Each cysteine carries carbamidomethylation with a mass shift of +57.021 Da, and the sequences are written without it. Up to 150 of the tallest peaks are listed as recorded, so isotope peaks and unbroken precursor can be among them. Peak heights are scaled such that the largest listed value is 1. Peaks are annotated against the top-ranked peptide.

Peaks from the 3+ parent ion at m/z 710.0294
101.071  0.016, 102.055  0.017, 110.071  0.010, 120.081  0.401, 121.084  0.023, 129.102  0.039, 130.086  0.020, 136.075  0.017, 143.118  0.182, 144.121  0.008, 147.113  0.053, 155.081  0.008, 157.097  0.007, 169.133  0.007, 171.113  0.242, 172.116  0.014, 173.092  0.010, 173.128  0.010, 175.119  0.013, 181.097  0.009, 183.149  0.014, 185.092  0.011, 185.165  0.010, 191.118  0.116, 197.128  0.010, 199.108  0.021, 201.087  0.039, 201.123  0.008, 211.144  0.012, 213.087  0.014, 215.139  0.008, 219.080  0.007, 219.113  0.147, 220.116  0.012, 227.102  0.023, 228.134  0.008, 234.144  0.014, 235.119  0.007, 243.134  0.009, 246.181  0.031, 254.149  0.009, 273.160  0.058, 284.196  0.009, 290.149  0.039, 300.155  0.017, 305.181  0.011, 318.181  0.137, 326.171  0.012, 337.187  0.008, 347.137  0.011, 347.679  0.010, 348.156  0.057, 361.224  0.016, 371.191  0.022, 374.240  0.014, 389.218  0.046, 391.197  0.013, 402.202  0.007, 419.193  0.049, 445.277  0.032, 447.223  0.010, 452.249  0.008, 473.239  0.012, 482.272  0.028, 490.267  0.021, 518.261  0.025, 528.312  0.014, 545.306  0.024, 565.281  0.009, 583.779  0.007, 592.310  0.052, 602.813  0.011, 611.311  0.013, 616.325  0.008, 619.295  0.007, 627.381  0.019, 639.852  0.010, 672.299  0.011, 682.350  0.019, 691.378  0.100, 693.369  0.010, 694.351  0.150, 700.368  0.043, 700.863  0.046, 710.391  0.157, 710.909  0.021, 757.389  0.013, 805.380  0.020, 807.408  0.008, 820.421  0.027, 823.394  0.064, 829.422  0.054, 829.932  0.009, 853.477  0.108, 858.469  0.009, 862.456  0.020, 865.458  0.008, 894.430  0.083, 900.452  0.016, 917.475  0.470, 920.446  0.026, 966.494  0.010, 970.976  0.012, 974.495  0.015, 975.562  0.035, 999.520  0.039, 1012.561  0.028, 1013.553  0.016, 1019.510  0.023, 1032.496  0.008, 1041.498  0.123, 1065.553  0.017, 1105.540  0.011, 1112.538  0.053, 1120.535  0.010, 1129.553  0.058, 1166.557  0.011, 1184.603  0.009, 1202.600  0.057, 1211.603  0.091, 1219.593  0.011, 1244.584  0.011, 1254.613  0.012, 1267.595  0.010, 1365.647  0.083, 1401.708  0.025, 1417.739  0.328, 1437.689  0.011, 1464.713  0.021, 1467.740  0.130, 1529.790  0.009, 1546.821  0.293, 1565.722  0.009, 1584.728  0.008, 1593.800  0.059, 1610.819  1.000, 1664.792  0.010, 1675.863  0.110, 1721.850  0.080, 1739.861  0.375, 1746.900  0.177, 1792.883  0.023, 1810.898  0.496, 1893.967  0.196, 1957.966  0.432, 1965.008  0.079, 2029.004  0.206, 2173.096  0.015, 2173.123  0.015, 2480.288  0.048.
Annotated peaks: 147.113 [y1] | 246.181 [y2] | 374.240 [y3] | 445.277 [y4] | 592.310 [y5] | 691.378 [y6] | 820.421 [y7] | 917.475 [y8] | 1032.496 [y9] | 1129.553 [y10] | 565.281 [y10²⁺] | 1244.584 [y11] | 757.389 [y13²⁺] | 1610.819 [y14] | 1739.861 [y15] | 1810.898 [y16] | 1957.966 [y17] | 2029.004 [y18] | 171.113 [b2] | 318.181 [b3] | 389.218 [b4] | 518.261 [b5] | 999.520 [b9] | 1211.603 [b11] | 1437.689 [b13] | 129.102 [y1-H2O] | 130.086 [y1-NH3] | 528.312 [y5-CH4SO] | 627.381 [y6-CH4SO] | 402.202 [y7-NH3²⁺] | 853.477 [y8-CH4SO] | 900.452 [y8-NH3] | 1065.553 [y10-CH4SO] | 1546.821 [y14-CH4SO] | 1593.800 [y14-NH3] | 1675.863 [y15-CH4SO] | 1721.850 [y15-H2O] | 1746.900 [y16-CH4SO] | 1792.883 [y16-H2O] | 1893.967 [y17-CH4SO] | 970.976 [y17-NH3²⁺] | 1965.008 [y18-CH4SO] | 143.118 [a2] | 361.224 [a4] | 490.267 [a5] | 173.092 [AE-CO internal] | 183.149 [PL-CO internal] | 185.092 [DP-CO internal] | 191.118 [AF-CO internal] | 199.108 [EP-CO internal] | 201.087 [AE internal] | 211.144 [PL internal] | 213.087 [DP internal] | 219.080 [M[+15.9949]A internal] | 219.113 [AF internal] | 227.102 [EP internal] | 228.134 [QV internal] | 290.149 [AFA internal] | 326.171 [PEV internal] | 347.137 [M[+15.9949]AQ internal] | 348.156 [FAE internal] | 419.193 [AFAE internal] | 482.272 [PLRD internal] | 672.299 [PEVM[+15.9949]AQ internal] | 694.351 [PLRDPD internal] | 101.071 [immonium Q] | 102.055 [immonium E] | 120.081 [immonium F] | 121.084 [immonium F M+1] | 144.121 [a2 M+1] | 172.116 [b2 M+1] | 220.116 [AF internal M+1]
Leading candidate: VAFAEPLRDPDPEVM[+15.9949]AQVK [99%]
Modifications: oxidation on M15
Formula: C94H150N24O30S
Precursor error: -0.3 ppm
Intensity explained: 76%
Backbone bonds with an ion: 17 of 18
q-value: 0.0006
Observed mass: 2127.066 Da
Stretches of unproven order: L7-R8

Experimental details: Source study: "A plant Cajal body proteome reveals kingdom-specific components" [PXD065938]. Material from Nicotiana benthamiana was analysed. The sample: material: leaf nuclear fractions and isolated Cajal bodies; extract: fluorescence-activated sorted nuclei and particles, crosslink reversed; method: label-free, Orbitrap Exploris 480, top20 HCD; pooled peak list. Protease for the digest: trypsin. Note that fragments of known charge are reported as if singly charged.